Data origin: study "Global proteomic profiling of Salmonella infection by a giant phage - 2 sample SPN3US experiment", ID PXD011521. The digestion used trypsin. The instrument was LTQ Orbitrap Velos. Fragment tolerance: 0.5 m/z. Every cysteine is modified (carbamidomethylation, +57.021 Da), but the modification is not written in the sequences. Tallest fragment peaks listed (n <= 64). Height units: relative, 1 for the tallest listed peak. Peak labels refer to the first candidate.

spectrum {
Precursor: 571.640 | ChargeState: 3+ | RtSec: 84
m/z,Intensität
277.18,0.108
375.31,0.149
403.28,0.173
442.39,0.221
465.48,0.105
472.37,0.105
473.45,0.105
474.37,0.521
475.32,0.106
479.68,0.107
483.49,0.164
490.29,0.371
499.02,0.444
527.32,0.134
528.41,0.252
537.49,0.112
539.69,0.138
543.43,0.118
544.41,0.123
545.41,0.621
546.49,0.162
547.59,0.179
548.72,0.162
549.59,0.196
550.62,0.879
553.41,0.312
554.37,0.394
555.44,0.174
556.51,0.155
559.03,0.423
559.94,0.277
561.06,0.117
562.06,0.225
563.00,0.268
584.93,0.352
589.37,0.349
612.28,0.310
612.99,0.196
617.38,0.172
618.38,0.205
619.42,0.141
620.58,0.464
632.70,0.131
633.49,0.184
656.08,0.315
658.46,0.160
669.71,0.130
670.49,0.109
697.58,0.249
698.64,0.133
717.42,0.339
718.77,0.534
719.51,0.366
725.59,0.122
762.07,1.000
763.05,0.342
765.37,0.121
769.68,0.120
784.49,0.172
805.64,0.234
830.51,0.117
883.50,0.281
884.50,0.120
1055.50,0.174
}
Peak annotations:
| m/z | ion |
|---|---|
| 403.28 | y3 |
| 474.37 | y4 |
| 545.41 | y5 |
| 658.46 | y6 |
| 612.99 | y11++ |
| 718.77 | y13++ |
| 277.18 | b2 |
| 617.38 | b5 |
| 1055.50 | b9 |
| 584.93 | b10++ |
| 620.58 | b11++ |
| 656.08 | b12++ |
| 527.32 | y5-H2O |
| 475.32 | y4 iso1 |
| 546.49 | y5 iso1 |
Proposed sequence: LYPDQPVEILAADLR
Confidence: 0.99
Modified residues: none
Elemental formula: C78H125N19O24
Monoisotopic mass: 1711.9145 Da
Explained intensity: 27%
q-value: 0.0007
Precursor neutral mass: 1711.898 Da